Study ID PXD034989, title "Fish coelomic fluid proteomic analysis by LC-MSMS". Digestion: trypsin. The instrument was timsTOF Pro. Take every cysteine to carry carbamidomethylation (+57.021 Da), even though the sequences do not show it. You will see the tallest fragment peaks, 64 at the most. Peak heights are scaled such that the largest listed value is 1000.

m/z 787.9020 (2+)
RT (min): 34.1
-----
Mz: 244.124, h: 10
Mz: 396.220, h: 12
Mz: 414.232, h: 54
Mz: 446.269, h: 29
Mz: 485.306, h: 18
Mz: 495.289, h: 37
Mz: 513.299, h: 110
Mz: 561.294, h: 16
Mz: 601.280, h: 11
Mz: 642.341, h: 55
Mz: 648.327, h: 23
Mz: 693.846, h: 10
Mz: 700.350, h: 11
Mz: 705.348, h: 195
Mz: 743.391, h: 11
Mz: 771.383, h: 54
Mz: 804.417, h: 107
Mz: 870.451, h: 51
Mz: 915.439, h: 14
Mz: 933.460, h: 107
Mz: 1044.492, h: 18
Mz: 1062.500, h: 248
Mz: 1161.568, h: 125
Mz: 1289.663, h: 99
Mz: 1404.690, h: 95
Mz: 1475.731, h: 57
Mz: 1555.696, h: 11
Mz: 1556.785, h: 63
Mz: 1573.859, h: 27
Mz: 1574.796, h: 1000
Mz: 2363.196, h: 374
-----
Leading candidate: VADKVEEVGSDALSR
Confidence in the match: high
Modified residues: none; Elemental formula: C65H111N19O26; Theoretical neutral mass: 1573.7948 Da; Precursor mass error: -3.4 ppm; Share of listed intensity explained: 83%; Bonds covered: 11 of 14; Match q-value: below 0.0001; From protein: Hemoglobin embryonic subunit alpha-like (LOC116059739, A0A8C9X054); Position in protein: 95-109; Measured neutral mass: 1573.789 Da; Residues whose order the peaks leave open: A12-R15
Assignments: 396.220 [b4-H2O], 414.232 [b4], 446.269 [y4], 485.306 [a5], 495.289 [b5-H2O], 513.299 [b5], 561.294 [y5], 642.341 [b6], 648.327 [y6], 693.846 [y13-H2O++], 705.348 [y7], 743.391 [a7], 771.383 [b7], 804.417 [y8], 870.451 [b8], 915.439 [y9-H2O], 933.460 [y9], 1044.492 [y10-H2O], 1062.500 [y10], 1161.568 [y11], 1289.663 [y12], 1404.690 [y13], 1475.731 [y14], 1574.796 [parent]